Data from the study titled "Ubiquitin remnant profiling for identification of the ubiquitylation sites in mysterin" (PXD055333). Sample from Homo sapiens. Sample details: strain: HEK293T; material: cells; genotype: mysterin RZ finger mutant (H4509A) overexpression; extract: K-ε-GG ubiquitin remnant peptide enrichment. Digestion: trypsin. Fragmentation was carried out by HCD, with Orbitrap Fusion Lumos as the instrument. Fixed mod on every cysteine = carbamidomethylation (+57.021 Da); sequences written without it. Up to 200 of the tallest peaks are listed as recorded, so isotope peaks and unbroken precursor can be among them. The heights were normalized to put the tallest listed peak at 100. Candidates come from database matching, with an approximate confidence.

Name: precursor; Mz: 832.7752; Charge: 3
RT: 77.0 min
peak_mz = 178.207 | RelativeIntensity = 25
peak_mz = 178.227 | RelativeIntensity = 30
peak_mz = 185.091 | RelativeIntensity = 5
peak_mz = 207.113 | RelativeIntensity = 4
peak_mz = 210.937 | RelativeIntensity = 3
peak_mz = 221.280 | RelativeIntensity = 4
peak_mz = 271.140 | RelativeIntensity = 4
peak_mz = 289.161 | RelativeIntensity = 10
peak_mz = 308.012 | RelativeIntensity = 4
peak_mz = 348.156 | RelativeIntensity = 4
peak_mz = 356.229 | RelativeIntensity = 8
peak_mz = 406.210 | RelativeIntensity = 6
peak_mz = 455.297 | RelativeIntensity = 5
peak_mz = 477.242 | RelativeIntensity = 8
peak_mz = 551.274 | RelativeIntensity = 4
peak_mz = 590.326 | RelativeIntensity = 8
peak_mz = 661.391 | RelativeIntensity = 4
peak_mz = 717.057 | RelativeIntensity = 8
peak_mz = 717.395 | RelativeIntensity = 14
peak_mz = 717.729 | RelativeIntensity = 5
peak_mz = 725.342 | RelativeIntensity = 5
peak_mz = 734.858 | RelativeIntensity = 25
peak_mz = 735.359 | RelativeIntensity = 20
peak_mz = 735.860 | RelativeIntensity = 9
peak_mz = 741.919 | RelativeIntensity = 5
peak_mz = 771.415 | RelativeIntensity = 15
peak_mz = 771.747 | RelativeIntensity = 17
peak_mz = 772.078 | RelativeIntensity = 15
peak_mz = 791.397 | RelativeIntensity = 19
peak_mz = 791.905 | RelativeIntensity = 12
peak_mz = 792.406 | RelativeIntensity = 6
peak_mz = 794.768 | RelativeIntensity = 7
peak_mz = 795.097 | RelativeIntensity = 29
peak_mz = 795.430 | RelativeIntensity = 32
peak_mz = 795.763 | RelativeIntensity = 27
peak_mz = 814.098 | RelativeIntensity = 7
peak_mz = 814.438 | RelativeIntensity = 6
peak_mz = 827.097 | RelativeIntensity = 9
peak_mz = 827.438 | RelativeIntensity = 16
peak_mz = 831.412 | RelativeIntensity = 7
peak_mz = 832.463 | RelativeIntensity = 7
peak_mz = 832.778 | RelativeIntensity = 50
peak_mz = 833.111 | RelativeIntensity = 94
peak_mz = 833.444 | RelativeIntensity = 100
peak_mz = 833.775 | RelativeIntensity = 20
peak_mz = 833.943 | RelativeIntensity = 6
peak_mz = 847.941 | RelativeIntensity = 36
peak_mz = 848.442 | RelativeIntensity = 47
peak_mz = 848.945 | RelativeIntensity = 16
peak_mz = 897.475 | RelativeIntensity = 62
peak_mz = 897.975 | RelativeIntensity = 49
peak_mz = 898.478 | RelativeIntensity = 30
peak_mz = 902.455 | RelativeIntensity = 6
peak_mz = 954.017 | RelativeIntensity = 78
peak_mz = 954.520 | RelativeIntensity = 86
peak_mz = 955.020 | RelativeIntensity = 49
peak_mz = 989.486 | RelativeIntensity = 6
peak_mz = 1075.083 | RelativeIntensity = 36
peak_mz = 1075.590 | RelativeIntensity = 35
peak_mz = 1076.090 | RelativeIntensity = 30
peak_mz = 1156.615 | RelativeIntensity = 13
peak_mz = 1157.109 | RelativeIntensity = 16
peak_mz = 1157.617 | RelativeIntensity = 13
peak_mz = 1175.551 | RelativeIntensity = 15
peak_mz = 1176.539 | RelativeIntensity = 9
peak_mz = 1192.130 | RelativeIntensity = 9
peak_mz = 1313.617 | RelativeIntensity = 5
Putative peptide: [Acetyl]-AAYK[GG]LVLIRHGESAWNLENR
Confidence: 99%
Modified residues: acetylation on the N-terminus and a diglycine remnant of ubiquitin on K4; Calculated monoisotopic mass: 2495.3033 Da; Precursor error: +0.2 ppm; Intensity explained: 89%; Bonds covered: 12 of 19; Species: Homo sapiens; Observed mass: 2495.304 Da
What each peak is: 185.091 b2, 289.161 y2, 348.156 b3, 356.229 internal K[GG]L, 406.210 internal YK[GG], 455.297 internal K[GG]LV, 661.391 b10^2+, 717.057 y17^3+, 717.395 y17^3+ isotope, 717.729 y17^3+ 2nd isotope, 734.858 y12^2+, 735.359 y12^2+ isotope, 735.860 y12^2+ 2nd isotope, 771.415 y18^3+, 771.747 y18^3+ isotope, 772.078 y18^3+ 2nd isotope, 791.397 y13^2+, 791.905 y13^2+ isotope, 792.406 y13^2+ 2nd isotope, 795.097 y19^3+, 795.430 y19^3+ isotope, 795.763 y19^3+ 2nd isotope, 827.097 precursor-17^3+, 827.438 precursor-17^3+ isotope, 832.778 precursor^3+, 833.111 precursor^3+ isotope, 833.444 precursor^3+ 2nd isotope, 833.775 precursor^3+ 3rd isotope, 847.941 y14^2+, 848.442 y14^2+ isotope, 848.945 y14^2+ 2nd isotope, 897.475 y15^2+, 897.975 y15^2+ isotope, 898.478 y15^2+ 2nd isotope, 902.455 y7, 954.017 y16^2+, 954.520 y16^2+ isotope, 955.020 y16^2+ 2nd isotope, 989.486 y8, 1075.083 y17^2+, 1075.590 y17^2+ isotope, 1076.090 y17^2+ 2nd isotope, 1156.615 y18^2+, 1157.109 y18^2+ isotope, 1157.617 y18^2+ 2nd isotope, 1175.551 y10, 1192.130 y19^2+